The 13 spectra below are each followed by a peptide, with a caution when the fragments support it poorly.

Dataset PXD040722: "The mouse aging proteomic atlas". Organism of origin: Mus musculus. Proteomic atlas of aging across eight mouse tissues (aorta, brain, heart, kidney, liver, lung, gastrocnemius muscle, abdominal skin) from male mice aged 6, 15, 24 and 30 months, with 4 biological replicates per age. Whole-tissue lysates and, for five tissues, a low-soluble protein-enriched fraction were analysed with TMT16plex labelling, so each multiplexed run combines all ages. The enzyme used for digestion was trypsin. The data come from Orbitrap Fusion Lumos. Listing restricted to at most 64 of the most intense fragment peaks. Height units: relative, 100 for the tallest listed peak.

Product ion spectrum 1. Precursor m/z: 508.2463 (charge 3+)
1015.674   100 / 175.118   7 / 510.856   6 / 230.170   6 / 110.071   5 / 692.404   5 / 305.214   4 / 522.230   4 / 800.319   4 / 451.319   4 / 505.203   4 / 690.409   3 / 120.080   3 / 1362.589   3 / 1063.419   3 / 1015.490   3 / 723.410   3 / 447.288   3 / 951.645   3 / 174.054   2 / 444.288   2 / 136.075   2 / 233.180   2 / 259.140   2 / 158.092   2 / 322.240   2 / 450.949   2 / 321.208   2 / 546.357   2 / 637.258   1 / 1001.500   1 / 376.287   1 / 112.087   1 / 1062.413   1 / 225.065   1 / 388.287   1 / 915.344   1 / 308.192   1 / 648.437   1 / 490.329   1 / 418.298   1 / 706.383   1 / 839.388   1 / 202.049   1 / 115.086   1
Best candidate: (tmtpro)-RFDYDW(diox)ER (confidence 90%)
PTMs: a TMTpro tag on the N-terminus and dioxidation on W6 | Elemental formula: C62[13C]7H96N16[15N]2O21 | Share of listed intensity explained: 20% | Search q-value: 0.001 | Order taken from the database: W6-E7
Explained peaks:
  112.087 imm. R-NH3
  120.080 imm. F
  136.075 imm. Y
  158.092 y1-NH3
  175.118 y1
  305.214 whole tag
  505.203 y3-NH3
  522.230 y3
  637.258 y4
  706.383 b3-NH3
  723.410 b3
  800.319 y5
  915.344 y6
  1001.500 b5
  1062.413 y7

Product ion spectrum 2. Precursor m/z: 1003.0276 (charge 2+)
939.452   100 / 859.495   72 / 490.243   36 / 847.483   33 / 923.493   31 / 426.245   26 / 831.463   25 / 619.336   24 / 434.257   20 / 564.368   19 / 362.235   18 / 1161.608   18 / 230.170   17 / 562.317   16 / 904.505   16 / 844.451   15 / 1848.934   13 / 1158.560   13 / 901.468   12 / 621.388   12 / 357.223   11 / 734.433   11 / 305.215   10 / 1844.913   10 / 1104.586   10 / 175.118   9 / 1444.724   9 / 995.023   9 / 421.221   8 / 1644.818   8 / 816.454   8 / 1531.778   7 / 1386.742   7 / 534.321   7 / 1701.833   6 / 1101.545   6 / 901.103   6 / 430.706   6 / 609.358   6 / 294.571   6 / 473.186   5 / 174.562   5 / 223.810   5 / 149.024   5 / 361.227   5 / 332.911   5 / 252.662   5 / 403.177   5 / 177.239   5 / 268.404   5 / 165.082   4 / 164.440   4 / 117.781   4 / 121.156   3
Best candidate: (tmtpro)-GP(ox)SGPQGP(ox)SGP(ox)P(ox)GP(ox)K(tmtpro) (confidence 75%)
Explained peaks:
  305.215 whole tag
  362.235 b1
  534.321 a3
  562.317 b3
  564.368 y2
  619.336 b4
  621.388 y3
  734.433 y4
  816.454 a6
  844.451 b6
  847.483 y5
  901.468 b7
  904.505 y6
  1101.545 b9
  1104.586 y8
  1158.560 b10
  1161.608 y9

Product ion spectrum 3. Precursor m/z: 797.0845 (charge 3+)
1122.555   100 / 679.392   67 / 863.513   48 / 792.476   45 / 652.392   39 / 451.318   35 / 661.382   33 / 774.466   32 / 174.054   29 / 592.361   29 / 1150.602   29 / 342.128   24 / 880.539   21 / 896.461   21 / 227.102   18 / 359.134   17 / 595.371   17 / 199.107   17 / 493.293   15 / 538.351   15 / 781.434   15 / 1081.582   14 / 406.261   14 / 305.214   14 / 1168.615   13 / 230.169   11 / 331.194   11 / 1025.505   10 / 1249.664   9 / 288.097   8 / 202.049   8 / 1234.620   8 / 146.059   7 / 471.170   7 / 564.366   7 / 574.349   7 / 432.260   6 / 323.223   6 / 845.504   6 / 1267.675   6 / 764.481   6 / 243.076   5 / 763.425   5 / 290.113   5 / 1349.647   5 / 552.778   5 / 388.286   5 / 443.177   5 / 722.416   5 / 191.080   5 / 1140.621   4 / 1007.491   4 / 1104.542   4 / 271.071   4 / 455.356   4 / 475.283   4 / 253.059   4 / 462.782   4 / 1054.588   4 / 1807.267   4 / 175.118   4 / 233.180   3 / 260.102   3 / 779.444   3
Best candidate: (tmtpro)-TSVSLAW(diox)SVPEDEGGSK(tmtpro) (confidence 90%)
PTMs: a TMTpro tag on the N-terminus, dioxidation on W7 and a TMTpro tag on K17 | Elemental formula: C91[13C]14H167N21[15N]4O37 | Share of listed intensity explained: 79% | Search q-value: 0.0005 | Species: Mus musculus | Order taken from the database: none
Explained peaks:
  199.107 internal PE-CO
  227.102 internal PE
  290.113 internal AW(diox)
  305.214 whole tag
  342.128 internal PED
  406.261 b1
  451.318 y1
  471.170 internal PEDE
  475.283 b2-H2O
  493.293 b2
  538.351 y2
  552.778 y8-H2O 2+
  564.366 a3
  574.349 b3-H2O
  592.361 b3
  595.371 y3
  652.392 y4
  661.382 b4-H2O
  679.392 b4
  763.425 y5-H2O
  764.481 a5
  774.466 b5-H2O
  781.434 y5
  792.476 b5
  845.504 b6-H2O
  863.513 b6
  896.461 y6
  1007.491 y7-H2O
  1025.505 y7
  1081.582 b7
  1104.542 y8-H2O
  1122.555 y8
  1140.621 a8
  1150.602 b8-H2O
  1168.615 b8
  1249.664 b9-H2O
  1267.675 b9

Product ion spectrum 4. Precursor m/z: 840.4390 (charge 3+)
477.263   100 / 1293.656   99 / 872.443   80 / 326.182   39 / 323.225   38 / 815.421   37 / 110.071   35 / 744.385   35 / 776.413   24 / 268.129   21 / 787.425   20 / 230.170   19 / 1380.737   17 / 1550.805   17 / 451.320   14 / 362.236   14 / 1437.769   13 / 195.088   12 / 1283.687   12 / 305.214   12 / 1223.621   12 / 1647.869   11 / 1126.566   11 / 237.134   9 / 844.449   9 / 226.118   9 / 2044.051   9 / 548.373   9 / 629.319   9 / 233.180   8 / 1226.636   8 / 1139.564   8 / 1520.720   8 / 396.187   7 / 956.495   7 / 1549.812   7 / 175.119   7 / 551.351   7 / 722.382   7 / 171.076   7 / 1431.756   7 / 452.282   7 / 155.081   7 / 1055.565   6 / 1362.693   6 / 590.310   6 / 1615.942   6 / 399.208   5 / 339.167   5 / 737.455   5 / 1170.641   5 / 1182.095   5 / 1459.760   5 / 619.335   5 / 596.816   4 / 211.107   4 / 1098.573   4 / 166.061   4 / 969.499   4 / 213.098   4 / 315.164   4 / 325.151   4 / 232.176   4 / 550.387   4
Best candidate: (tmtpro)-GARGEPGPSGLPGPP(ox)GERGGPGSR (confidence 15%); (tmtpro)-GARGEPGPSGLPGPPGERGGP(ox)GSR (confidence 15%)
Positional isomers that this scan does not fully resolve.
Explained peaks (best match):
  175.119 y1
  268.129 internal GPP(ox)
  305.214 whole tag
  325.151 internal GPP(ox)G
  339.167 internal PGPS
  362.236 b1
  396.187 internal PGPSG
  399.208 y8-H2O 2+
  815.421 y8
  844.449 b16-NH3 2+
  872.443 y9
  1139.564 y12
  1170.641 b10
  1283.687 b11
  1380.737 b12
  1437.769 b13
  1647.869 b15

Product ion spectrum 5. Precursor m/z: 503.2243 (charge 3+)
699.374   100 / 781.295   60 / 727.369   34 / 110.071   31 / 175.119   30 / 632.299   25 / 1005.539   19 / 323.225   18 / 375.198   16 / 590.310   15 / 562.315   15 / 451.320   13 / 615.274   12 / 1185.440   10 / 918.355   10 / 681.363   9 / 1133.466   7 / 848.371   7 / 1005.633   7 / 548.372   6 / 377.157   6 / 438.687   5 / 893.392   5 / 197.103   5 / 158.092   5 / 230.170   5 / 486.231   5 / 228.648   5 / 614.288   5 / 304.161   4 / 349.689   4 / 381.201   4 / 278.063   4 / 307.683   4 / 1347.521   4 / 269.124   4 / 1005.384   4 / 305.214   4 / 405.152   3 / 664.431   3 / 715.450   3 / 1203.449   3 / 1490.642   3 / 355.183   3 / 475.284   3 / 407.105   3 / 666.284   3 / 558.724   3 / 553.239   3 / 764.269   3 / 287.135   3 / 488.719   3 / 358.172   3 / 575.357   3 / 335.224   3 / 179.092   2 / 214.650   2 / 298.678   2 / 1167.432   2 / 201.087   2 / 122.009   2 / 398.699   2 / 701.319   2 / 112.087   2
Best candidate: [+304.2071]-Q[-17.0265]SSHC[+45.9877]QEAER (confidence 40%)
Explained peaks:
  110.071 imm. H
  112.087 imm. R-NH3
  158.092 y1-NH3
  175.119 y1
  201.087 internal EA
  278.063 internal C[+45.9877]Q
  287.135 y2-NH3
  304.161 y2
  305.214 whole tag
  355.183 b4-H2O 2+
  358.172 y3-NH3
  375.198 y3
  407.105 internal C[+45.9877]QE
  438.687 b5 2+
  475.284 a2
  486.231 y4-H2O
  558.724 b7-NH3 2+
  562.315 a3
  590.310 b3
  614.288 y5-H2O
  615.274 y5-NH3
  632.299 y5
  699.374 a4
  727.369 b4
  764.269 y6-NH3
  781.295 y6
  918.355 y7
  1005.384 y8
  1133.466 b7

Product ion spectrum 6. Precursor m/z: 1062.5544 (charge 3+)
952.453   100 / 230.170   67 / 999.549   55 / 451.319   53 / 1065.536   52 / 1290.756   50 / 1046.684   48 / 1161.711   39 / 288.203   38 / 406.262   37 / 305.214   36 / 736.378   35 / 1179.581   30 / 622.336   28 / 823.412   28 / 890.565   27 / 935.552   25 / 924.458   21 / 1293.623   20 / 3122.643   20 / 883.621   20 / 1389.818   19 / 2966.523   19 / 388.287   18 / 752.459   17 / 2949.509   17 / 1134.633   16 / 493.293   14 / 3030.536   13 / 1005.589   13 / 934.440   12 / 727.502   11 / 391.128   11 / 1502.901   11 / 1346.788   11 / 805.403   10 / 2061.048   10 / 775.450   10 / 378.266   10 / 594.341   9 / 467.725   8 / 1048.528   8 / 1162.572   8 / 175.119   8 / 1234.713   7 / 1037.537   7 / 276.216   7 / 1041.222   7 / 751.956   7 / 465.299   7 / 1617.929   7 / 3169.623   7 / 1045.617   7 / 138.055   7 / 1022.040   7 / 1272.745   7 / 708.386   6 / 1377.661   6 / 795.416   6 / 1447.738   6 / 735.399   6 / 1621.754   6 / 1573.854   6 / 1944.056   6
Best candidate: (tmtpro)-TSQ(deam)NSELNNM(ox)QDLVEDYK(tmtpro)K(tmtpro) (confidence 85%); (tmtpro)-TSQN(deam)SELNNM(ox)QDLVEDYK(tmtpro)K(tmtpro) (confidence 10%)
Positional isomers that this scan does not fully resolve.
PTMs: a TMTpro tag on the N-terminus, deamidation on Q3, oxidation on M10, a TMTpro tag on K18 and a TMTpro tag on K19 | Elemental formula: C117[13C]21H224N28[15N]6O48S | Share of listed intensity explained: 60% | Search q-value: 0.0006 | Species: Homo sapiens | Order taken from the database: M10-Q11
Explained peaks (best match):
  305.214 whole tag
  378.266 a1
  391.128 internal M(ox)QD
  406.262 b1
  451.319 y1
  465.299 a2
  493.293 b2
  594.341 a3
  622.336 b3
  708.386 a4
  736.378 b4
  751.956 y7 2+
  795.416 a5
  805.403 b5-H2O
  823.412 b5
  883.621 y2
  924.458 a6
  934.440 b6-H2O
  952.453 b6
  1037.537 a7
  1041.222 precursor-CH4SO 3+
  1046.684 y3
  1065.536 b7
  1161.711 y4
  1179.581 b8
  1272.745 y5-H2O
  1290.756 y5
  1293.623 b9
  1389.818 y6
  1502.901 y7
  1617.929 y8

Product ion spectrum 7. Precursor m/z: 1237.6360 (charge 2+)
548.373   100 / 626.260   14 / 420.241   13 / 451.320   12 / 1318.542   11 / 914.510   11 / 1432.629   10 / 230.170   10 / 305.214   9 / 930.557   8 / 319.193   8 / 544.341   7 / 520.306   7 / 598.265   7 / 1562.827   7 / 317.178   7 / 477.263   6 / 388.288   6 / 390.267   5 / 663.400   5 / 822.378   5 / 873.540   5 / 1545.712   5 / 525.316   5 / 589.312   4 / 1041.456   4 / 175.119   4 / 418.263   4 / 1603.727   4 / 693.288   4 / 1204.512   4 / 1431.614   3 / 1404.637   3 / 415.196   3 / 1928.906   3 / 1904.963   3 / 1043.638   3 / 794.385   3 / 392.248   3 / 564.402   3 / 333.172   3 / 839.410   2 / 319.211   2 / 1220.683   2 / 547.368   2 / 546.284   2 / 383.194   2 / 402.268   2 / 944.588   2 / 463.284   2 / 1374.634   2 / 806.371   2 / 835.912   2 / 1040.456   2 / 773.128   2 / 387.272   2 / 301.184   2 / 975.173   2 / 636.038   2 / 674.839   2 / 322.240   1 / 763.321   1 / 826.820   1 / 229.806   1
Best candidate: [+304.2071]-DGC[+45.9877]PVW[+31.9898]YDIIGPLDPK[+304.2071] (confidence 40%)
Explained peaks:
  305.214 whole tag
  383.194 internal GPLD
  392.248 a1
  415.196 internal PVW[+31.9898]
  420.241 b1
  451.320 y1
  477.263 b2
  548.373 y2
  598.265 a3
  626.260 b3
  663.400 y3
  693.288 internal PVW[+31.9898]YD
  794.385 a5
  806.371 internal PVW[+31.9898]YDI
  822.378 b5
  873.540 y5
  930.557 y6
  1040.456 b6
  1043.638 y7
  1318.542 b8
  1431.614 b9

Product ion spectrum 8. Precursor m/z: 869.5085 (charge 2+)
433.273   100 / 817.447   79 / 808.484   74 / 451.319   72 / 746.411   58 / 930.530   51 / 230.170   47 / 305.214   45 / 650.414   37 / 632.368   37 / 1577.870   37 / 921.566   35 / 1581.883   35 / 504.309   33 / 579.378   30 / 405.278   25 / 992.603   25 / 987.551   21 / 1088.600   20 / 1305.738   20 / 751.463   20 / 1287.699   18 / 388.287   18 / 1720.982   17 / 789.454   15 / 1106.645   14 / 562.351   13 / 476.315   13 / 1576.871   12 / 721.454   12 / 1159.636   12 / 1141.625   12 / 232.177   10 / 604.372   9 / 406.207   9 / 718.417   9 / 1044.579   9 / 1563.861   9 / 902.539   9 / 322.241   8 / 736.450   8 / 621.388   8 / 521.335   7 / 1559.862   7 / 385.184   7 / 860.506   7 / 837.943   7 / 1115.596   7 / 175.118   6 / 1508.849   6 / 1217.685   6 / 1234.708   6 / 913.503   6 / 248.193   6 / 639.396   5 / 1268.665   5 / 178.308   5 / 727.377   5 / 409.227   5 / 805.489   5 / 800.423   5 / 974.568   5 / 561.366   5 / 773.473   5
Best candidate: (tmtpro)-QAQNALGTAQK(tmtpro) (confidence 99%)
PTMs: a TMTpro tag on the N-terminus and a TMTpro tag on K11 | Elemental formula: C62[13C]14H130N18[15N]4O23 | Share of listed intensity explained: 75% | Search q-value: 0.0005 | Species: Mus musculus | Cleavage: one end was not made by the enzyme | Order taken from the database: none
Explained peaks:
  305.214 whole tag
  385.184 internal AQNA
  405.278 a1
  433.273 b1
  451.319 y1
  476.315 a2
  504.309 b2
  561.366 y2-H2O
  562.351 y2-NH3
  579.378 y2
  604.372 a3
  632.368 b3
  650.414 y3
  718.417 a4
  746.411 b4
  751.463 y4
  789.454 a5
  800.423 b5-NH3
  808.484 y5
  817.447 b5
  860.506 precursor-H2O 2+
  902.539 a6
  913.503 b6-NH3
  921.566 y6
  930.530 b6
  987.551 b7
  992.603 y7
  1088.600 b8
  1106.645 y8
  1141.625 b9-H2O
  1159.636 b9
  1217.685 y9-NH3
  1234.708 y9
  1287.699 b10
  1305.738 y10

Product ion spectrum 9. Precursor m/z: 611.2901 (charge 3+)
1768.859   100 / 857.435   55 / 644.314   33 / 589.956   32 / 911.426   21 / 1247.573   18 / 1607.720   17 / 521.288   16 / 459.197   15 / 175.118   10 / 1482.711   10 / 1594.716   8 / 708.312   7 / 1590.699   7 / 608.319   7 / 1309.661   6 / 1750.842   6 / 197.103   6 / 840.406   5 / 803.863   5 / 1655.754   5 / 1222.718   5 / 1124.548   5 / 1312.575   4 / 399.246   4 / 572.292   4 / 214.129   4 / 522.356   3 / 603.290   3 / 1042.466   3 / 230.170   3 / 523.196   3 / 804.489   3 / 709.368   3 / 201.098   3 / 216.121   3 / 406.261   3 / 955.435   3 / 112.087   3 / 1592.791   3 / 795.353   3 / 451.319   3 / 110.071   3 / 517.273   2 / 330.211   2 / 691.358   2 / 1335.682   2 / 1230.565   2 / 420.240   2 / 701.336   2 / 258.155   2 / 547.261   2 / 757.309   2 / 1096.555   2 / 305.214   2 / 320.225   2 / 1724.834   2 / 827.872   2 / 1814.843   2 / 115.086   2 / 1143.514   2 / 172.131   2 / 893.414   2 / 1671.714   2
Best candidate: (tmtpro)-TDSTSDGRPAW(diox)M(ox)R (confidence 90%)
PTMs: a TMTpro tag on the N-terminus, dioxidation on W11 and oxidation on M12 | Elemental formula: C68[13C]7H119N21[15N]2O28S | Share of listed intensity explained: 45% | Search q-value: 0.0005 | Species: Mus musculus | Order taken from the database: S5-D6, G7-R8, P9-M12
Explained peaks:
  112.087 imm. R-NH3
  175.118 y1
  258.155 y2-CH4SO
  305.214 whole tag
  406.261 b1
  521.288 b2
  523.196 y3-NH3
  547.261 y4-CH4SO
  589.956 precursor-CH4SO 3+
  608.319 b3
  644.314 y5-CH4SO
  691.358 b4-H2O
  708.312 y5
  709.368 b4
  857.435 y7-CH4SO
  893.414 b6-H2O
  911.426 b6
  1096.555 a8
  1124.548 b8
  1247.573 y11-CH4SO

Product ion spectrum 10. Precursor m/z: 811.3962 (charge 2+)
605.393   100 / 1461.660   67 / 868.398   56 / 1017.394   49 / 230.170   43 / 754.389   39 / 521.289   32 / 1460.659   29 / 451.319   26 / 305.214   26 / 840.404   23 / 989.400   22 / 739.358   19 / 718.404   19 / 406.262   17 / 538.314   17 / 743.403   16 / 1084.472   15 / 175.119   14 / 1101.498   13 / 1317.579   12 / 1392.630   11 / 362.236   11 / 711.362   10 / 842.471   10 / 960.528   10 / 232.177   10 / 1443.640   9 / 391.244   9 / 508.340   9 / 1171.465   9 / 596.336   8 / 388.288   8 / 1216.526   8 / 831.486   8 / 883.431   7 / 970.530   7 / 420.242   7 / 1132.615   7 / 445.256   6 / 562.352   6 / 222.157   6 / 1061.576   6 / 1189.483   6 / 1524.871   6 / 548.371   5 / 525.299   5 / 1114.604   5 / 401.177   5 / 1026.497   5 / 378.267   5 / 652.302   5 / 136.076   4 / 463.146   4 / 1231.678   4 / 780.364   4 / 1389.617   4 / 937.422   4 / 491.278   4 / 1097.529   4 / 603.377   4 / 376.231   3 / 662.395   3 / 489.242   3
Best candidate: [+304.2071]-TDW[+31.9898]EC[+45.9877]PGK[+304.2071] (confidence 40%)
Explained peaks:
  305.214 whole tag
  378.267 a1
  406.262 b1
  451.319 y1
  463.146 internal DW[+31.9898]E
  508.340 y2
  521.289 b2
  605.393 y3
  711.362 a3
  739.358 b3
  754.389 y4
  840.404 a4
  868.398 b4
  883.431 y5
  989.400 a5
  1017.394 b5
  1084.472 y6-NH3
  1101.498 y6
  1171.465 b7
  1216.526 y7

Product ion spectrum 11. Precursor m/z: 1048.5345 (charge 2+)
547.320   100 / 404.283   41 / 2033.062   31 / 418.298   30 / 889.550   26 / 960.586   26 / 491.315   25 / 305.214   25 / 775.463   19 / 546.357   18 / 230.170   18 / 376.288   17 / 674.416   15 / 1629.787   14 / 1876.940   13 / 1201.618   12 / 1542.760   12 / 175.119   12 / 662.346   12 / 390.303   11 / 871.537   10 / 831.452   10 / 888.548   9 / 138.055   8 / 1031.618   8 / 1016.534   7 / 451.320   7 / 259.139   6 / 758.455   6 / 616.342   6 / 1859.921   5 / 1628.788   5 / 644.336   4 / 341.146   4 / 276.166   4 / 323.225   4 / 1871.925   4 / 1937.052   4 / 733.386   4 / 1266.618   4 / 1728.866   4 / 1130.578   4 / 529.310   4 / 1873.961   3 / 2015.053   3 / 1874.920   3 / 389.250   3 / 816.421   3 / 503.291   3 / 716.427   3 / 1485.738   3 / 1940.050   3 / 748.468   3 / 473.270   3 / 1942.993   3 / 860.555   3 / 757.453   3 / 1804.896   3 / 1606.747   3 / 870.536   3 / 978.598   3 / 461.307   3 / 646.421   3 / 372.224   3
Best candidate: (tmtpro)-VSPQDANSLM(ox)AN(deam)GTLTR (confidence 99%)
PTMs: a TMTpro tag on the N-terminus, oxidation on M10 and deamidation on N12 | Elemental formula: C80[13C]7H147N23[15N]2O32S | Share of listed intensity explained: 46% | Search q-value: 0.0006 | Order taken from the database: P3-Q4, A6-N7, S8-M10, G13-T14
Explained peaks:
  175.119 y1
  259.139 y2-NH3
  276.166 y2
  305.214 whole tag
  341.146 internal PQD
  372.224 y3-NH3
  376.288 a1
  389.250 y3
  404.283 b1
  473.270 y4-NH3
  491.315 b2
  529.310 y5-H2O
  547.320 y5
  644.336 y6-H2O
  662.346 y6
  716.427 b4
  733.386 y7
  816.421 y8-CH4SO
  831.452 b5
  1016.534 b7
  1130.578 y11-CH4SO
  1201.618 y12-CH4SO
  1628.788 y16-CH4SO

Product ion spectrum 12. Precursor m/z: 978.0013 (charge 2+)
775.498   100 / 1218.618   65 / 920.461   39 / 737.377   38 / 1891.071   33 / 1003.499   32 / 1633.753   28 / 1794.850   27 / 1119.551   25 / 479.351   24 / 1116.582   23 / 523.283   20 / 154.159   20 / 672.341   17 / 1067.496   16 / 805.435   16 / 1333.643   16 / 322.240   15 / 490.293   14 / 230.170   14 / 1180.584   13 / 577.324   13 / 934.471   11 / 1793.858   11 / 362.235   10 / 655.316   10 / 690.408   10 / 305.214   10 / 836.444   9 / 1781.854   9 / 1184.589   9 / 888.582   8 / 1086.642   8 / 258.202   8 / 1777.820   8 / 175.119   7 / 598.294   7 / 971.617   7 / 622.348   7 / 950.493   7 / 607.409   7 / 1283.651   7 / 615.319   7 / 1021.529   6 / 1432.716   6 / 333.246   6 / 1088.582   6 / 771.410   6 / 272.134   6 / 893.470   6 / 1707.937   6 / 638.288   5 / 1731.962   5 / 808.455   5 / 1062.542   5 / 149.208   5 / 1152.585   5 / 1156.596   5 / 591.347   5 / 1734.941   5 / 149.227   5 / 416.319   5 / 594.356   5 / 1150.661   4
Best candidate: (tmtpro)-W(diox)VDVGGAYVGPTQNR (confidence 90%)
PTMs: a TMTpro tag on the N-terminus and dioxidation on W1 | Elemental formula: C80[13C]7H132N22[15N]2O27 | Share of listed intensity explained: 35% | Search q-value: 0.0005 | Species: Mus musculus | Order taken from the database: P11-N14
Explained peaks:
  175.119 y1
  272.134 y2-NH3
  305.214 whole tag
  523.283 b1
  594.356 a2
  598.294 y5-NH3
  615.319 y5
  622.348 b2
  655.316 y6-NH3
  672.341 y6
  737.377 b3
  771.410 y7
  808.455 a4
  836.444 b4
  893.470 b5
  934.471 y8
  950.493 b6
  1021.529 b7
  1119.551 y11
  1156.596 a8
  1184.589 b8
  1218.618 y12
  1283.651 b9
  1333.643 y13
  1432.716 y14

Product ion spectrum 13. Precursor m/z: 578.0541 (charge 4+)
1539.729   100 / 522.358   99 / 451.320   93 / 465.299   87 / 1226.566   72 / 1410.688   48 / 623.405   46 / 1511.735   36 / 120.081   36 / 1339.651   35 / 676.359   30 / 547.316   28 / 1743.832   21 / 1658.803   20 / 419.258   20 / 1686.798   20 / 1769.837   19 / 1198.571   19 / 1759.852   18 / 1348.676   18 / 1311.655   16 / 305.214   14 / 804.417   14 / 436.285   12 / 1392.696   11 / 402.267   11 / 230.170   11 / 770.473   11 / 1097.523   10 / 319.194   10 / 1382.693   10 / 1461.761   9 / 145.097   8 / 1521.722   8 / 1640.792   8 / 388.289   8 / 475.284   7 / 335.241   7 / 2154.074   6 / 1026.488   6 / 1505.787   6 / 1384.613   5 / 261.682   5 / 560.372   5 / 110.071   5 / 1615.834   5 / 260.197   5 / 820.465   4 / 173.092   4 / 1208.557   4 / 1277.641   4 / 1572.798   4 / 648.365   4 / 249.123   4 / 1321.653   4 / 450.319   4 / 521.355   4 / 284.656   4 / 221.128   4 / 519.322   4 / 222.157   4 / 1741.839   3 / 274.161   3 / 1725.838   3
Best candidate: no confident match